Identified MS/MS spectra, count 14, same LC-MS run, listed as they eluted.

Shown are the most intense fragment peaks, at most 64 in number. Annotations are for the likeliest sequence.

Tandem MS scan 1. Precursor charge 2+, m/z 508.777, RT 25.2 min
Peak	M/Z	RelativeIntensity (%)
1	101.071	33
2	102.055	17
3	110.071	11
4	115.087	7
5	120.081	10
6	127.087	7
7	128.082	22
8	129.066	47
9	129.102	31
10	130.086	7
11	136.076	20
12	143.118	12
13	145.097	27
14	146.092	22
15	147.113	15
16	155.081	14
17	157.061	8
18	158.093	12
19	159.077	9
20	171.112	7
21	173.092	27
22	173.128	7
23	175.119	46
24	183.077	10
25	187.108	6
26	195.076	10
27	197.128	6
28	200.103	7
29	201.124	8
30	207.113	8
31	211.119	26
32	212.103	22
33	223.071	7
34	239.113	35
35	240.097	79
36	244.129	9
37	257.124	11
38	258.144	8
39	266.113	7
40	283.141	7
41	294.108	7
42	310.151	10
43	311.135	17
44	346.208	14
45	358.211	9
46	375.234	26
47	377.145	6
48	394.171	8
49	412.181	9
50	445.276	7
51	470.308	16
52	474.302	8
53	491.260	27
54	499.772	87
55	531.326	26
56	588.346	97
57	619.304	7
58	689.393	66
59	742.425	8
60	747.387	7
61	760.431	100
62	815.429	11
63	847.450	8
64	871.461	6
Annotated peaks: {"y1": 175.12, "y3": 375.23, "y4": 474.30, "y5": 531.33, "y6": 588.35, "y7": 689.39, "y8": 760.43, "b2": 257.12, "y1-NH3": 158.09, "y3-NH3": 358.21, "y8-H2O": 742.43, "y9-NH3": 871.46, "b2-H2O": 239.11, "b2-NH3": 240.10, "b3-H2O": 310.15, "b3-NH3": 311.14, "b4-NH3": 412.18, "a1": 101.07, "precursor-H2O²⁺": 499.77, "internal AT-CO": 145.10, "internal AT-H2O": 155.08, "internal TG": 159.08, "internal AT": 173.09, "internal SL-CO": 173.13, "internal VS": 187.11, "internal QA": 200.10, "internal SL": 201.12, "internal GVS": 244.13}
Possible sequences:
1) QQATGGVSLR | almost certain, 99%
Backbone bonds with an ion: 7 of 9
Protein match: Uncharacterized protein (D9Q98_006435, A0A9D4TKD1)
Protein positions: 16-25
Measured neutral mass: 1015.539 Da

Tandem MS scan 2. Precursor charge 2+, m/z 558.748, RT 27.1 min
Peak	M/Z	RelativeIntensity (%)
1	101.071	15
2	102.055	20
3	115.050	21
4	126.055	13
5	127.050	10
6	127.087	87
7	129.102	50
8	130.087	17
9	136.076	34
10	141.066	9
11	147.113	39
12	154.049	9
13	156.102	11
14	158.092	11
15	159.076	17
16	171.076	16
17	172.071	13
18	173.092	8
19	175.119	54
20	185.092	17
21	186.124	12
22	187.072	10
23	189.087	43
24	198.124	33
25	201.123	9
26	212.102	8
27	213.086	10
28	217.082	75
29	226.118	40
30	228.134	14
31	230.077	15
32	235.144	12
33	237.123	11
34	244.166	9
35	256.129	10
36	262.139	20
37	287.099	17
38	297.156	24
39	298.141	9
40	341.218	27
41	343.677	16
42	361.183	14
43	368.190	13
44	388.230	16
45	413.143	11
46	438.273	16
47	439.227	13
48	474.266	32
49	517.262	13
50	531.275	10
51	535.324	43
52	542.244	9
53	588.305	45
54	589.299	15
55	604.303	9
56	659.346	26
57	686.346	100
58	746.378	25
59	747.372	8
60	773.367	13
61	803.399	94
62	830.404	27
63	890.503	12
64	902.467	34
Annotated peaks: {"y1": 175.12, "y3": 361.18, "y4": 474.27, "y5": 589.30, "y6": 686.35, "y6²⁺": 343.68, "y8": 830.40, "b2": 115.05, "b3": 172.07, "b4": 287.10, "y1-NH3": 158.09, "b6-H2O": 413.14, "internal GGD": 230.08}
Possible sequences:
1) GGGDGSPDIADR | almost certain, 99%
Backbone bonds with an ion: 8 of 11
Protein match: Protein TIC 20 (D9Q98_004375, A0A9D4TPR3)
Protein positions: 72-83
Measured neutral mass: 1115.481 Da

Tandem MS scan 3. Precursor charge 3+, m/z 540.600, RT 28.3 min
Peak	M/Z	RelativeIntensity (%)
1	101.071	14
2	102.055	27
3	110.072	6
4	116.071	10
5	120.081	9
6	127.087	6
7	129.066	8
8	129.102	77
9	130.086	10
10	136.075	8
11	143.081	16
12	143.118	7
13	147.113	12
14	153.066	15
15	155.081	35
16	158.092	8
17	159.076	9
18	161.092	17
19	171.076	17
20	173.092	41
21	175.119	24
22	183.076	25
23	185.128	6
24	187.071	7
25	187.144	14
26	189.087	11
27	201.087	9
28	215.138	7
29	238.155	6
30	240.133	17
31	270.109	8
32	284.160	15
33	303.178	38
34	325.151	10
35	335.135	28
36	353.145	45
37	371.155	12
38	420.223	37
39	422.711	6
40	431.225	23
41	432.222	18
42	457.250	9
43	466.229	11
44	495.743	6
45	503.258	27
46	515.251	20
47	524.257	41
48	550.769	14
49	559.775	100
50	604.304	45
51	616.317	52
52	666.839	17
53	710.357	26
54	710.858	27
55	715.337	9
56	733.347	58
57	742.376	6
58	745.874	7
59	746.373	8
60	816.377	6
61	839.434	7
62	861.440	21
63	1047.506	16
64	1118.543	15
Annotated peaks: {"y1": 175.12, "y2": 303.18, "y3": 432.22, "y4": 503.26, "y5": 604.30, "y6": 733.35, "y7": 861.44, "y7²⁺": 431.23, "y8²⁺": 495.74, "y9": 1047.51, "y9²⁺": 524.26, "y10": 1118.54, "y10²⁺": 559.78, "y11²⁺": 616.32, "y12²⁺": 666.84, "y13²⁺": 710.36, "y14²⁺": 745.87, "b2": 201.09, "y1-NH3": 158.09, "y6-H2O": 715.34, "y7-NH3²⁺": 422.71, "y9-H2O²⁺": 515.25, "b2-H2O": 183.08, "b3-H2O": 270.11, "b4-H2O": 371.16, "a1": 102.06, "a2": 173.09, "internal AG": 129.07, "internal AS": 159.08, "internal ST-CO": 161.09, "internal ST-H2O": 171.08, "internal LA": 185.13, "internal GE": 187.07, "internal TL-CO": 187.14, "internal ST": 189.09, "internal TL": 215.14, "imm(Q)": 101.07, "y13²⁺+i": 710.86, "y14²⁺+i": 746.37}
Possible sequences:
1) EASTLAGEKETAEQR | almost certain, 99%
Backbone bonds with an ion: 14 of 14
Protein match: Uncharacterized protein (D9Q98_004762, A0A9D4YXR7)
Protein positions: 340-354
Measured neutral mass: 1618.778 Da

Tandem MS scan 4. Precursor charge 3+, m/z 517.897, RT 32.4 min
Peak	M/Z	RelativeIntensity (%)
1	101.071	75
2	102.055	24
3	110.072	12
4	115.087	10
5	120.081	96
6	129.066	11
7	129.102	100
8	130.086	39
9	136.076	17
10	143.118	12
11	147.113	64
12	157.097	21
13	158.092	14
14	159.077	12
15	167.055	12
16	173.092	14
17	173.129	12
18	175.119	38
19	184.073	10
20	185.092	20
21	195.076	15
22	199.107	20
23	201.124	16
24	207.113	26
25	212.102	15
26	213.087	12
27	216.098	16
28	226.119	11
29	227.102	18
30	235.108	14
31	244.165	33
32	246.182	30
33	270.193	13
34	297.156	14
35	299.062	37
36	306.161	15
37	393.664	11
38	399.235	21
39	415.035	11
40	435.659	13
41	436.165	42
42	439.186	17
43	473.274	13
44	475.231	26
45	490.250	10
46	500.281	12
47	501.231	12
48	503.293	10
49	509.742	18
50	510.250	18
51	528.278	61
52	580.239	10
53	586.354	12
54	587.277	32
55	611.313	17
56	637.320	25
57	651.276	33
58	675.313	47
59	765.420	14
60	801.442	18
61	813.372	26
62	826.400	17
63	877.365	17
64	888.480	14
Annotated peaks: {"y1": 175.12, "y4": 580.24, "y5": 651.28, "y7": 877.37, "y7²⁺": 439.19, "b2": 270.19, "b3": 399.24, "b4": 528.28, "b5": 675.31, "y1-NH3": 158.09, "y5-CH4SO": 587.28, "y7-CH4SO": 813.37, "b5-CH4SO": 611.31, "a4": 500.28, "imm(E)": 102.06}
Possible sequences:
1) RLEEM[+15.9949]PEAEM[+15.9949]ER | almost certain, 99%
Backbone bonds with an ion: 7 of 11
Protein match: Uncharacterized protein (D9Q98_004340, A0A9D4TPT2)
Protein positions: 158-169
Measured neutral mass: 1550.669 Da

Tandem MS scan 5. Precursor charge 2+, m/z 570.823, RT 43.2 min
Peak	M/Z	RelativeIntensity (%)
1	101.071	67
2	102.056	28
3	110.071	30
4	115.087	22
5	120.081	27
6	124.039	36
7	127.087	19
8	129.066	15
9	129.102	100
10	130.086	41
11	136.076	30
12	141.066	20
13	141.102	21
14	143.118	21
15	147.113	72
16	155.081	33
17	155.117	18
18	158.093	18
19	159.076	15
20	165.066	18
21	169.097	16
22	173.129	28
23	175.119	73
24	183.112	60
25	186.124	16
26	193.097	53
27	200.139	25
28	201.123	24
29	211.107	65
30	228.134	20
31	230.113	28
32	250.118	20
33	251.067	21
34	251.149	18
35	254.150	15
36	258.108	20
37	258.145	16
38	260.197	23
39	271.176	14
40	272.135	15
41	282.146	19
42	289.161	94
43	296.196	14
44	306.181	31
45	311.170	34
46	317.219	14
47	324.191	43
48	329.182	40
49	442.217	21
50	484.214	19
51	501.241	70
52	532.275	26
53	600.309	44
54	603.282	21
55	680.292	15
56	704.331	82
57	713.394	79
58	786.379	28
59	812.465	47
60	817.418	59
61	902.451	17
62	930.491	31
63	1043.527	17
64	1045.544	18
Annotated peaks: {"y1": 175.12, "y2": 289.16, "y4": 501.24, "y5": 600.31, "y6": 713.39, "y7": 812.47, "b2": 201.12, "b3": 329.18, "y1-NH3": 158.09, "y2-NH3": 272.14, "y4-NH3": 484.21, "b2-H2O": 183.11, "b3-H2O": 311.17, "a2": 173.13, "imm(Q)": 101.07}
Possible sequences:
1) VTQVIVPDNR | almost certain, 99%
Backbone bonds with an ion: 7 of 9
Protein match: S1 motif domain-containing protein (D9Q98_007466, A0A9D4TLF7)
Protein positions: 158-167
Measured neutral mass: 1139.631 Da

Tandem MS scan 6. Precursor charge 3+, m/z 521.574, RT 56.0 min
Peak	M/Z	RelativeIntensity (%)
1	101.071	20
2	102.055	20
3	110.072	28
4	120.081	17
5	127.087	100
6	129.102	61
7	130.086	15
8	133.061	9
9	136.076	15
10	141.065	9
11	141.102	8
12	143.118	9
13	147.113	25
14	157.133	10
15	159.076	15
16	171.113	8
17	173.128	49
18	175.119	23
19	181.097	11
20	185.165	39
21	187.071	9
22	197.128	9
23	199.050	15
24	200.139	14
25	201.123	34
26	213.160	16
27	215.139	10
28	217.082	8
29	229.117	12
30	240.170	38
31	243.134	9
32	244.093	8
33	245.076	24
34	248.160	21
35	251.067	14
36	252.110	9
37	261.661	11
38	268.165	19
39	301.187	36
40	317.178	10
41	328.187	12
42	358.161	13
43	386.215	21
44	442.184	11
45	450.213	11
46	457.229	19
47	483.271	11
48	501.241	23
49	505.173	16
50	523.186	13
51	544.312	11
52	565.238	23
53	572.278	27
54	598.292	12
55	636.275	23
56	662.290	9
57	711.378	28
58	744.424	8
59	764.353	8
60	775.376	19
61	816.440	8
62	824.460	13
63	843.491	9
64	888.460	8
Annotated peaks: {"y1": 175.12, "y3": 450.21, "y4": 565.24, "y5": 636.28, "b2": 213.16, "b3": 328.19, "b4": 457.23, "y3-CH4SO": 386.22, "y4-CH4SO": 501.24, "y5-CH4SO": 572.28, "a2": 185.17, "imm(Q)": 101.07, "imm(E)": 102.06}
Possible sequences:
1) VLDEINDQADQM[+15.9949]R | highly likely, 90%
Backbone bonds with an ion: 7 of 12
Protein match: Uncharacterized protein (D9Q98_006174, A0A9D4TY67)
Protein positions: 196-208
Measured neutral mass: 1561.700 Da

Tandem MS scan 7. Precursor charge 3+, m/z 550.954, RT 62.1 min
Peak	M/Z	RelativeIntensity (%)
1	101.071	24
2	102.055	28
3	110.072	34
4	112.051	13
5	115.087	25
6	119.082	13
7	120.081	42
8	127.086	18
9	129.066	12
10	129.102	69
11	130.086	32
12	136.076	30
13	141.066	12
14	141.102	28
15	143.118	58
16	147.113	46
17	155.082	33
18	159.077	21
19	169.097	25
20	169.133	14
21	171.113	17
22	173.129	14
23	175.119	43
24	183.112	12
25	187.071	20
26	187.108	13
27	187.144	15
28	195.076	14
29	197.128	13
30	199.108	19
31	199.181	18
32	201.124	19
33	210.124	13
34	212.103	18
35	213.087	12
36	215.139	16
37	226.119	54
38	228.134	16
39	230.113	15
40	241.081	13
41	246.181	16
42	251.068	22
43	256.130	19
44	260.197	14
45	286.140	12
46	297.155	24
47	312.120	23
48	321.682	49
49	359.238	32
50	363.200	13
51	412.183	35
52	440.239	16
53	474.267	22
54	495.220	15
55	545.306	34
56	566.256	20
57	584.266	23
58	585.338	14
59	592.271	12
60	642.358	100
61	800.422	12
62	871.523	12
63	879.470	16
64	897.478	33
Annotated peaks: {"y1": 175.12, "y3": 359.24, "y4": 474.27, "y5": 545.31, "y6": 642.36, "y6²⁺": 321.68, "y8": 800.42, "y9": 897.48, "b2": 171.11, "y7-H2O²⁺": 363.20, "y9-H2O": 879.47, "y9-H2O²⁺": 440.24, "a2": 143.12, "internal APG": 226.12, "internal PGT": 256.13, "internal PQA": 297.16, "internal PQAD": 412.18, "internal PQADTA": 584.27, "imm(Q)": 101.07}
Possible sequences:
1) AVPQADTAPGTPADALR | almost certain, 99%
Backbone bonds with an ion: 8 of 16
Protein match: RRM domain-containing protein (D9Q98_008622, A0A9D4TIB0)
Protein positions: 115-131
Measured neutral mass: 1649.840 Da

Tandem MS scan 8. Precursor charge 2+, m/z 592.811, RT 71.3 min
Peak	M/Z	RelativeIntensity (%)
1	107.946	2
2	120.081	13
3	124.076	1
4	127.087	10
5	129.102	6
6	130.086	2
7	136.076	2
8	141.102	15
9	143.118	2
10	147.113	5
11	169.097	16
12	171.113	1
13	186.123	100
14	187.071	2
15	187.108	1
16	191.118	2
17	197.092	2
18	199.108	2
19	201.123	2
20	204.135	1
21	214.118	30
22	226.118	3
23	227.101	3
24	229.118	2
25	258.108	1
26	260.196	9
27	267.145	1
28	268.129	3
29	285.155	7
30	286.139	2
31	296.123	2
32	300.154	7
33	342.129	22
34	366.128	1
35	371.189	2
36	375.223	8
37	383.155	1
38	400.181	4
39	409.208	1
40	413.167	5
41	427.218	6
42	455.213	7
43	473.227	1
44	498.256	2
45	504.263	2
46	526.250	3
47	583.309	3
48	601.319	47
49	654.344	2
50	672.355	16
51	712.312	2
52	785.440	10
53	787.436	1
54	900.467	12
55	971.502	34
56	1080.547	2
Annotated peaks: {"y1": 147.11, "y2": 260.20, "y3": 375.22, "y4": 504.26, "y5": 601.32, "y6": 672.36, "y7": 785.44, "y8": 900.47, "y9": 971.50, "b2": 214.12, "b3": 285.16, "b4": 400.18, "y1-H2O": 129.10, "y1-NH3": 130.09, "y5-H2O": 583.31, "y6-H2O": 654.34, "b2-NH3": 197.09, "b3-H2O": 267.15, "b3-NH3": 268.13, "b4-NH3": 383.16, "a2": 186.12, "internal AP-CO": 141.10, "internal VA-CO": 143.12, "internal AP": 169.10, "internal VA": 171.11, "internal AD": 187.07, "internal PE-CO": 199.11, "internal DL-CO": 201.12, "internal PE": 227.10, "internal DL": 229.12, "internal VAD": 286.14, "internal ADL": 300.15, "internal PED": 342.13, "internal ADLA": 371.19, "internal APED": 413.17, "internal PEDL": 455.21}
Possible sequences:
1) NVADLAPEDLK | almost certain, 99%
Backbone bonds with an ion: 9 of 10
Protein match: Phosphoglycerate kinase (D9Q98_003225, A0A9D4TS37)
Protein positions: 5-15
Measured neutral mass: 1183.607 Da

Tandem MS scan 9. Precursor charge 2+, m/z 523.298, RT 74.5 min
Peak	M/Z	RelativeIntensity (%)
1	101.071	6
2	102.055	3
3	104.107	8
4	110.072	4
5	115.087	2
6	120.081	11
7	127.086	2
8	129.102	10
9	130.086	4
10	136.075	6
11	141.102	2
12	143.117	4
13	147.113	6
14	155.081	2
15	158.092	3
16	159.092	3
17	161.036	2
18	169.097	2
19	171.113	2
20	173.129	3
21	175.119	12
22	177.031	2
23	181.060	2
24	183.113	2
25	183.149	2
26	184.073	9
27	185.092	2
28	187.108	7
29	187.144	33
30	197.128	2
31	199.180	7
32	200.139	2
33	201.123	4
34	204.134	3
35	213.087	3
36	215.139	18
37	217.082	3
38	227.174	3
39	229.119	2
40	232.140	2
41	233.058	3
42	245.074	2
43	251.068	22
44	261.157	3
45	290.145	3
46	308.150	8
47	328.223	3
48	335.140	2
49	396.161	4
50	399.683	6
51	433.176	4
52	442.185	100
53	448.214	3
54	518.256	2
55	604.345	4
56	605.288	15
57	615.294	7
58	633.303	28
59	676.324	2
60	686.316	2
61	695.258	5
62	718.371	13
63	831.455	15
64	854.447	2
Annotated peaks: {"y1": 175.12, "y2": 290.15, "y4": 518.26, "y5": 605.29, "y6": 718.37, "y7": 831.46, "b2": 215.14, "b3": 328.22, "y1-NH3": 158.09, "b2-H2O": 197.13, "a2": 187.14, "imm(E)": 102.06}
Possible sequences:
1) TLLLSVEDR | almost certain, 99%
Backbone bonds with an ion: 6 of 8
Protein match: FAD-binding FR-type domain-containing protein (D9Q98_001120, A0A9D4Z2A8)
Protein positions: 75-83
Measured neutral mass: 1044.581 Da

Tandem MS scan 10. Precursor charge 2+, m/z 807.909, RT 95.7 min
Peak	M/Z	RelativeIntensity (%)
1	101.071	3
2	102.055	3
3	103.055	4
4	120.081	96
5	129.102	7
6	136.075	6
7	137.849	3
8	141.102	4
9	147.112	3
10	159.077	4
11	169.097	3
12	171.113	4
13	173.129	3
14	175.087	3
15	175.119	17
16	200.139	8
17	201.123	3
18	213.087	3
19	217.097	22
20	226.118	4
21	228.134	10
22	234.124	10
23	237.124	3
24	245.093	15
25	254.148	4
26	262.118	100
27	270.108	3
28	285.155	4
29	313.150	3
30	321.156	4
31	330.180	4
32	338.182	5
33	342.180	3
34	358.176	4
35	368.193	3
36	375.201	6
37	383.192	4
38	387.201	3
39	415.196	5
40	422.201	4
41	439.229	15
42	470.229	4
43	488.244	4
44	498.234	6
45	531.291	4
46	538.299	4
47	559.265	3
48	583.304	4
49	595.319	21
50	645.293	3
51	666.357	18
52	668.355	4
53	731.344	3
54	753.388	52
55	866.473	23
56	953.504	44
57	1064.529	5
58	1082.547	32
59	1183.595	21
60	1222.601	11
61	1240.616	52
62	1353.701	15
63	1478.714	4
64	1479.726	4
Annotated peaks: {"y1": 175.12, "y2": 338.18, "y3": 439.23, "y4": 538.30, "y5": 595.32, "y6": 666.36, "y7": 753.39, "y8": 866.47, "y9": 953.50, "y10": 1082.55, "y11": 1183.60, "y12": 1240.62, "y13": 1353.70, "b2": 262.12, "b3": 375.20, "y2-NH3": 321.16, "y3-NH3": 422.20, "y7-H2O²⁺": 368.19, "y10-H2O": 1064.53, "y12-H2O": 1222.60, "y13-H2O²⁺": 668.36, "b2-NH3": 245.09, "b3-NH3": 358.18, "b4-NH3": 415.20, "b6-NH3": 645.29, "a2": 234.12, "internal GT": 159.08, "internal LG": 171.11, "internal SL-CO": 173.13, "internal NL-CO": 200.14, "internal SL": 201.12, "internal NL": 228.13, "internal NLG": 285.16, "imm(E)": 102.06, "imm(F)": 120.08, "imm(Y)": 136.08}
Possible sequences:
1) FNLGTESLSAGVTYR | almost certain, 99%
Backbone bonds with an ion: 13 of 14
Protein match: Uncharacterized protein (D9Q98_006435, A0A9D4TKD1)
Protein positions: 151-165
Measured neutral mass: 1613.803 Da

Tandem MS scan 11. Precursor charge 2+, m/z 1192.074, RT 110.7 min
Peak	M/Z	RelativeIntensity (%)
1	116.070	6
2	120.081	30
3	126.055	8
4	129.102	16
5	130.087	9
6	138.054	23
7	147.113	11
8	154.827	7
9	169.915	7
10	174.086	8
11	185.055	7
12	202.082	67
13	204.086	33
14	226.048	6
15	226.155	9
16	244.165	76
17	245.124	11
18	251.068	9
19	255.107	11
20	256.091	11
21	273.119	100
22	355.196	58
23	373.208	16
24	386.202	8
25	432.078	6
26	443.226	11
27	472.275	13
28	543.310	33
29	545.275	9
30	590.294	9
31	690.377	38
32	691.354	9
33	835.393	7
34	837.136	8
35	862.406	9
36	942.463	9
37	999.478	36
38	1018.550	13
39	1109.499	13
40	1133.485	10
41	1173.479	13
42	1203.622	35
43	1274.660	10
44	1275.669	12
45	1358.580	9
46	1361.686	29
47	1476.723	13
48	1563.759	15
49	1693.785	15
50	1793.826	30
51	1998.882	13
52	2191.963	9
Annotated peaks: {"y1": 147.11, "y2": 244.17, "y3": 373.21, "y4": 472.28, "y5": 543.31, "y6": 690.38, "y9": 1018.55, "y11": 1203.62, "y12": 1274.66, "y13": 1361.69, "y14": 1476.72, "y15": 1563.76, "y17": 1793.83, "y19²⁺": 999.48, "b2": 202.08, "b3": 273.12, "b4": 386.20, "b5": 443.23, "b6": 590.29, "b7": 691.35, "b17": 1693.79, "y1-H2O": 129.10, "y1-NH3": 130.09, "y2-H2O": 226.16, "y3-H2O": 355.20, "b2-NH3": 185.06, "b3-H2O": 255.11, "b3-NH3": 256.09, "a2": 174.09, "a3": 245.12, "imm(F)": 120.08, "y12+i": 1275.67}
Possible sequences:
1) NSALGFTESDSAGQTNIFAVEPK | almost certain, 99%
Backbone bonds with an ion: 18 of 22
Protein match: Uncharacterized protein (D9Q98_009649, A0A9D4TES5)
Protein positions: 49-71
Measured neutral mass: 2382.133 Da

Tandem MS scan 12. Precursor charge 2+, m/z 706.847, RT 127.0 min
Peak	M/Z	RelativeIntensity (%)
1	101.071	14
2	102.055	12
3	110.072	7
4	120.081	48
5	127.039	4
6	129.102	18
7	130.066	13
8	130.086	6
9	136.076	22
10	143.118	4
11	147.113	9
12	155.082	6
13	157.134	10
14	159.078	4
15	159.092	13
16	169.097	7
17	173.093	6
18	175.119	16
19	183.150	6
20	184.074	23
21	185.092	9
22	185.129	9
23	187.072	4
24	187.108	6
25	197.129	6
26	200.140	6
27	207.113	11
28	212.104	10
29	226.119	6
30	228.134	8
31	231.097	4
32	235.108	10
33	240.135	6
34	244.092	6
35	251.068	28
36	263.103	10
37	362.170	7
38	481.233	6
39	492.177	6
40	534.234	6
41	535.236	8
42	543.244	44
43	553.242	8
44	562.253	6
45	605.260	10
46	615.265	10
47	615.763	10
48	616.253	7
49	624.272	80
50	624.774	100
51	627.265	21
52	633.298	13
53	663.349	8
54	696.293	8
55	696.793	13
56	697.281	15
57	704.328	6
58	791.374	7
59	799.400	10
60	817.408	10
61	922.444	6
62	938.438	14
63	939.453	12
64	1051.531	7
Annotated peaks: {"y1": 175.12, "y6": 791.37, "y7": 938.44, "y8": 1051.53, "b2": 263.10, "b3": 362.17, "a2": 235.11, "imm(Q)": 101.07, "imm(E)": 102.06, "imm(F)": 120.08}
Possible sequences:
1) FDVIFLDEQMR | highly likely, 90%
Backbone bonds with an ion: 5 of 10
Protein match: Plastid lipid-associated protein/fibrillin conserved domain-containing protein (D9Q98_000216, A0A9D4Z1C5)
Protein positions: 529-539
Measured neutral mass: 1411.679 Da

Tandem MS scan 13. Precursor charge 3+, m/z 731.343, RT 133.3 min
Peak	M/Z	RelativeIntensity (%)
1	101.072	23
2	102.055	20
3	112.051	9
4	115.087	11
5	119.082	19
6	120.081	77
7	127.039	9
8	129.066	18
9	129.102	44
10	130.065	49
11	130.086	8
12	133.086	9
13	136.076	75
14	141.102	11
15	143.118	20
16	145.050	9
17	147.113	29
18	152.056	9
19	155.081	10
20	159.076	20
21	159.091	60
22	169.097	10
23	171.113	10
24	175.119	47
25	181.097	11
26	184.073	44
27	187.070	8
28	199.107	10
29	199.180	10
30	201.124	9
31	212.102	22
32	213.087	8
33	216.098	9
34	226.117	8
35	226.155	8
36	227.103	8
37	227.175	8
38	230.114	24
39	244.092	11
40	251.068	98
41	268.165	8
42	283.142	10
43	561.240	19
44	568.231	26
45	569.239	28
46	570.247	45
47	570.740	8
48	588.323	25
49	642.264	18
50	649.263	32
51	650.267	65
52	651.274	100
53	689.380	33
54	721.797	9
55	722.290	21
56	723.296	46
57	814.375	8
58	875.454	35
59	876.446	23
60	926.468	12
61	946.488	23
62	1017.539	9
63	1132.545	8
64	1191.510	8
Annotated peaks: {"y1": 175.12, "y4": 588.32, "y5": 689.38, "y6": 875.45, "y7": 946.49, "y8": 1017.54, "y9": 1132.55, "b2": 230.11, "b2-H2O": 212.10, "b2-NH3": 213.09, "imm(Q)": 101.07, "imm(W)": 159.09}
Possible sequences:
1) TQQTWDQATDAAWTNWLR | highly likely, 90%
Backbone bonds with an ion: 8 of 17
Measured neutral mass: 2191.007 Da

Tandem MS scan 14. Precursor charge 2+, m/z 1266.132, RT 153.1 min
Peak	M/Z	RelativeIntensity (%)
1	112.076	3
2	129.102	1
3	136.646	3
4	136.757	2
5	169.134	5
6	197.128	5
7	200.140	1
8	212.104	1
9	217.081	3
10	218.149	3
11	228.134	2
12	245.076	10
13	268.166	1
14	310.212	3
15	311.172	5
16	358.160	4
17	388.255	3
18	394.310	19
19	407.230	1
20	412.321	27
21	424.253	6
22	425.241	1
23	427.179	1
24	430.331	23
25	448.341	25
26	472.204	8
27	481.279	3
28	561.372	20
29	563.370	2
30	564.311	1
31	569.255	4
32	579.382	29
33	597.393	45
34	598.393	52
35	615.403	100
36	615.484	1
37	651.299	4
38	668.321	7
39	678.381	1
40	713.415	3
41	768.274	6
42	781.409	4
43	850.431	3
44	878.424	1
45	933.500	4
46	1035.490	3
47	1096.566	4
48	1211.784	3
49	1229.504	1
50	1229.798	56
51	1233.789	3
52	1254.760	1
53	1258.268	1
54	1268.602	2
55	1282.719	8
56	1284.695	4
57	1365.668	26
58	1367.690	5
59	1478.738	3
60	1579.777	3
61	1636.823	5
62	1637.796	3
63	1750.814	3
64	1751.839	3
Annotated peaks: {"y2": 218.15, "y4": 388.26, "y6": 598.39, "y7": 713.42, "y9": 933.50, "y10": 1096.57, "y12": 1268.60, "y13": 1365.67, "y14": 1478.74, "y16": 1636.82, "b2": 245.08, "b3": 358.16, "b4": 472.20, "b5": 569.26, "b6": 668.32, "b7": 781.41, "y1-H2O": 129.10, "y2-H2O": 200.14, "b6-NH3": 651.30, "b8-NH3": 878.42, "b16-H2O": 1637.80, "a2": 217.08, "internal LPG": 268.17, "internal PVL": 310.21, "internal NPV": 311.17, "internal INPV": 424.25, "internal PVLNG": 481.28}
Possible sequences:
1) DEINPVLNGTLPGDYGYDPLGLAK | almost certain, 99%
Backbone bonds with an ion: 16 of 23
Protein match: Chlorophyll a-b binding protein, chloroplastic (D9Q98_000506, A0A9D4TYD8)
Protein positions: 71-94
Measured neutral mass: 2530.249 Da

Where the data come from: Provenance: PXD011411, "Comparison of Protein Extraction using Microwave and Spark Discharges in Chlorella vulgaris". Derived from Chlorella vulgaris. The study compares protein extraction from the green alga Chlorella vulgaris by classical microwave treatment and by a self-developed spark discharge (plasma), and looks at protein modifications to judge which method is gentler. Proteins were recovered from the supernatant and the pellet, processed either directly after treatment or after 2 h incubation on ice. Conditions of this sample: material: whole cells; treatment: spark discharge; extract: pellet; time: directly processed. Proteins were proteolysed with trypsin. Instrument: Q Exactive, HCD.